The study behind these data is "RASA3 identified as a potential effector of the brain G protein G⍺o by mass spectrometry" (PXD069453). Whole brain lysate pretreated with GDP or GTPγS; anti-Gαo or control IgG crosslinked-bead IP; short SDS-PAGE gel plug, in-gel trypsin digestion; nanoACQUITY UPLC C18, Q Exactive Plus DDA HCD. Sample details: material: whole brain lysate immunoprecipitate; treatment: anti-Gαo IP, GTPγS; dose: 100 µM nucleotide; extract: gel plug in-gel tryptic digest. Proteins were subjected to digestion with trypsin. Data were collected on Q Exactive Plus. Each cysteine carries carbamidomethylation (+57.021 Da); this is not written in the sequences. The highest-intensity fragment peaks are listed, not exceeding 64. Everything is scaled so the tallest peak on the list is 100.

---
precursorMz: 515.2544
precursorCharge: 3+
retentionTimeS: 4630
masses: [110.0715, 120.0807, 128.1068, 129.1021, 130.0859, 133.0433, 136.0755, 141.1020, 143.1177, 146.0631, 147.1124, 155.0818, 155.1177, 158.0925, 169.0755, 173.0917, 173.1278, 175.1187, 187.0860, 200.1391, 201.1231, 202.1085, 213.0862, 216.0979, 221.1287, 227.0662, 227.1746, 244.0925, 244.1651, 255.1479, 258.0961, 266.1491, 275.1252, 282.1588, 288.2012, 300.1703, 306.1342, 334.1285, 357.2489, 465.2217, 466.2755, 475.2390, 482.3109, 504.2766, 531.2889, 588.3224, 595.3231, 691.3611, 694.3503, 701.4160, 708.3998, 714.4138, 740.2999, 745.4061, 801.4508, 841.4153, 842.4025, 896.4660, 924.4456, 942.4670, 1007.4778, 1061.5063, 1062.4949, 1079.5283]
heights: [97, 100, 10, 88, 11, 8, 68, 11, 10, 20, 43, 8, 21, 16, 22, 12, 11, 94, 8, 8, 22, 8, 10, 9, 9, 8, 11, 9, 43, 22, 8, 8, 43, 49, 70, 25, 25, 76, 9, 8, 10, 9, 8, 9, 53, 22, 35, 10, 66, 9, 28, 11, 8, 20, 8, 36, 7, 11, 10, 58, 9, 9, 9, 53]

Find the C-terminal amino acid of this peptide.
Arginine, i.e. R.

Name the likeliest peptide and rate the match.
1. EKDFQGMLEYKR (0.90)

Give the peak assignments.
175.12: y1, 466.28: y3, 595.32: y4, 708.40: y5, 896.47: y7, 187.09: b3^2+, 158.09: y1-NH3, 1007.48: y8-NH3, 120.08: Imm-F, 136.08: Imm-Y

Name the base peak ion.
m/z 120.0807 is assigned as Imm-F, that is, the immonium ion of phenylalanine.